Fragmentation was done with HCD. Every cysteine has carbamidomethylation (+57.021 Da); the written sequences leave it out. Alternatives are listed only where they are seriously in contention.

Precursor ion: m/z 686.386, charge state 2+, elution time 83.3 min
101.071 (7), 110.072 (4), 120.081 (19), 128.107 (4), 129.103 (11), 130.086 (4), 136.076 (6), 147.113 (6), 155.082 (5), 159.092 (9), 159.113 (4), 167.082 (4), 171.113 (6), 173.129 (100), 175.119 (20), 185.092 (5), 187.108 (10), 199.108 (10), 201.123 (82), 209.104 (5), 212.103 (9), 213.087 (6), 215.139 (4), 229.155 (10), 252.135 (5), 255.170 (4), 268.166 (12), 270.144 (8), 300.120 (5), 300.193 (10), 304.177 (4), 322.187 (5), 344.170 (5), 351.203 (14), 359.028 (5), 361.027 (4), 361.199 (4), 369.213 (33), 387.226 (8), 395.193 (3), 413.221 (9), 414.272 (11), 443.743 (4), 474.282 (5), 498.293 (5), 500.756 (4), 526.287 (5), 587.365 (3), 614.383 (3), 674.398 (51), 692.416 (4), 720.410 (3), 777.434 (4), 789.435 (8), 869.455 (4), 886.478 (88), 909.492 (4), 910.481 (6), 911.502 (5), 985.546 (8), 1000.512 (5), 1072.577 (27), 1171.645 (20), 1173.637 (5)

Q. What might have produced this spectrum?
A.
1. TVVSVPDSLLWR - almost certain

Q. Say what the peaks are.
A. 159.092 (imm W) | 159.113 (int(VS-CO)) | 173.129 (a2) | 175.119 (y1) | 185.092 (int(PD-CO)) | 187.108 (int(VS)) | 201.123 (b2) | 213.087 (int(PD)) | 300.120 (int(PDS)) | 300.193 (b3) | 344.170 (y2-NH3) | 361.199 (y2) | 369.213 (b4-H2O) | 387.226 (b4) | 443.743 (y7^2+) | 474.282 (y3) | 526.287 (int(PDSLL)) | 587.365 (y4) | 674.398 (y5) | 869.455 (y7-NH3) | 886.478 (y7) | 985.546 (y8) | 1072.577 (y9) | 1171.645 (y10)